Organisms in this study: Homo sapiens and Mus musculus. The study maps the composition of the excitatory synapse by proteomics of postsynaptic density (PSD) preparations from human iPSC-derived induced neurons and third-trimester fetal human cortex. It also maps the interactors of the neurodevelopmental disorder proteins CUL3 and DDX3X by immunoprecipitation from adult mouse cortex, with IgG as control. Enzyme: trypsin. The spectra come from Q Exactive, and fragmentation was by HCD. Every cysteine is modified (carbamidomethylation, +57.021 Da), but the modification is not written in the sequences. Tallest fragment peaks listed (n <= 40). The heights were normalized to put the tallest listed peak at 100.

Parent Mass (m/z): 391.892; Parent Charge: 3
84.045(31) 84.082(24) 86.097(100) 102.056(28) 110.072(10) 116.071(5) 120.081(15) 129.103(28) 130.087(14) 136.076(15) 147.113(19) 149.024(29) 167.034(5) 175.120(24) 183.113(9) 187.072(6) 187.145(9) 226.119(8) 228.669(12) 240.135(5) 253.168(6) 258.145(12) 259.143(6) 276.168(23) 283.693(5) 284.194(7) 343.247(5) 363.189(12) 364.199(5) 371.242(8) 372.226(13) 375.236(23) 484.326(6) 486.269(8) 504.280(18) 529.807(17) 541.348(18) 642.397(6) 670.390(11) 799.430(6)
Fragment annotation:
- y(1), 175.12
- y(2), 276.17
- y(3), 375.24
- y(4), 504.28
- b(3), 371.24
- b(4), 484.33
- b(5), 541.35
- b(6), 670.39
- b(7), 799.43
- y(2)-17, 259.14
- y(4)-18, 486.27
- b(2)-17, 253.17
- a(3), 343.25
- a(6), 642.40
- internal-GE, 187.07
- E-18 immonium, 84.05
- L/I immonium, 86.10
- E immonium, 102.06
Proposed peptide: LRTLGEEVTR
Reliability: near certain
Monoisotopic mass: 1172.6513 Da; Backbone bonds with an ion: 7 of 9; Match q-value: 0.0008; Protein match: Spectrin beta chain (Sptbn2, Q68FG2); Taxon: Mus musculus